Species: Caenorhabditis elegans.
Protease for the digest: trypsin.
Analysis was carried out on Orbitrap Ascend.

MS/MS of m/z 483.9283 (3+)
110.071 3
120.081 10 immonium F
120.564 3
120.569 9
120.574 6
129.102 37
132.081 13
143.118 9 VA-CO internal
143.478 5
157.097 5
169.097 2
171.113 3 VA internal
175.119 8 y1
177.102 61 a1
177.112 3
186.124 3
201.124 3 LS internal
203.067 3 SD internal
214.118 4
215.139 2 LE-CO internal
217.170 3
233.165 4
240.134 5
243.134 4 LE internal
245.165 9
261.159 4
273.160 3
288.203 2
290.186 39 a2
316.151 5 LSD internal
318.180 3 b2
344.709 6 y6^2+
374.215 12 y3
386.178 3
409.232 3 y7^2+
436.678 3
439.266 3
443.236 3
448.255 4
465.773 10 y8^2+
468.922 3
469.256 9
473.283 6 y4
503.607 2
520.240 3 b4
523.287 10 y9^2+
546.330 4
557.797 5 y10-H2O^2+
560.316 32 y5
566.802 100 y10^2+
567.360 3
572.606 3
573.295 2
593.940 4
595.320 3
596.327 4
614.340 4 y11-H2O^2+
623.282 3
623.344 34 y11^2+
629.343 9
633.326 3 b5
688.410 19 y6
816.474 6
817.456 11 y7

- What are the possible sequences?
  [+57.0215]-FLSDLEKSVAQR
Confidence in the match: high
Other candidates: none close

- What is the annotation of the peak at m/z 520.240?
  Peak m/z 520.240 -> b4: the first 4 residues (FLSD), charge 1+.

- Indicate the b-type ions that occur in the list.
  b2, b4 and b5.